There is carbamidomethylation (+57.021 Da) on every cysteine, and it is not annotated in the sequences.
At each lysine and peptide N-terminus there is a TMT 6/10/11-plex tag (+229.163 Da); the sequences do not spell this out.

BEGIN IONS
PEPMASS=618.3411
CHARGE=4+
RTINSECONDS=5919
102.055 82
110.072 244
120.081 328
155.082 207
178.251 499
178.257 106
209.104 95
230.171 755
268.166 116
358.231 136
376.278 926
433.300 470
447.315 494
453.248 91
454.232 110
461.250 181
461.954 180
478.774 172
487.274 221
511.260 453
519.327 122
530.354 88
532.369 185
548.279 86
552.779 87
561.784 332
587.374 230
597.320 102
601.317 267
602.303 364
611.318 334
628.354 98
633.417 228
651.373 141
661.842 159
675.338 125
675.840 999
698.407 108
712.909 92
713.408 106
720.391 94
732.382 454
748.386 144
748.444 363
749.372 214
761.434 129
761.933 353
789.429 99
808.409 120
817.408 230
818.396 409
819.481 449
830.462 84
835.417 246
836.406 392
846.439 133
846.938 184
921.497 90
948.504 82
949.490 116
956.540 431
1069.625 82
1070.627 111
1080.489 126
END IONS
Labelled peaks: immonium E (102.055); immonium H (110.072); immonium F (120.081); PG internal (155.082); HA internal (209.104); whole tag (230.171); LPG internal (268.166); b1 (358.231); y1 (376.278); y2 (433.300); PGLGQ(deam) internal (454.232); y7(2+) (478.774); b2 (487.274); y3 (532.369); b3 (601.317); y10(2+) (628.354); y4 (633.417); y12(2+) (713.408); a4 (720.391); b4 (748.386); y5 (748.444); y13(2+) (761.933); b5-H2O (817.408); b5-NH3 (818.396); y6 (819.481); b5 (835.417); b6 (948.504); y7 (956.540); y8 (1069.625)
Match: QENFSLPGLGQ(deam)IHADTVGK
Estimated confidence: medium, 65%
Lower-ranked matches: QEN(deam)FSLPGLGQIHADTVGK - very low, 25%
The fragments leave the site open.
Species: Desulfitobacterium hafniense

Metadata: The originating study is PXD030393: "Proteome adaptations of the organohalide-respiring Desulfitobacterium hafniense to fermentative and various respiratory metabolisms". Derived from Desulfitobacterium hafniense DCB-2. The sample: strain: DCB-2; material: cells; extract: OFF-Gel peptide fraction; fraction: 02. The enzyme used for digestion was trypsin. Data were collected with HCD fragmentation on Orbitrap Fusion Lumos.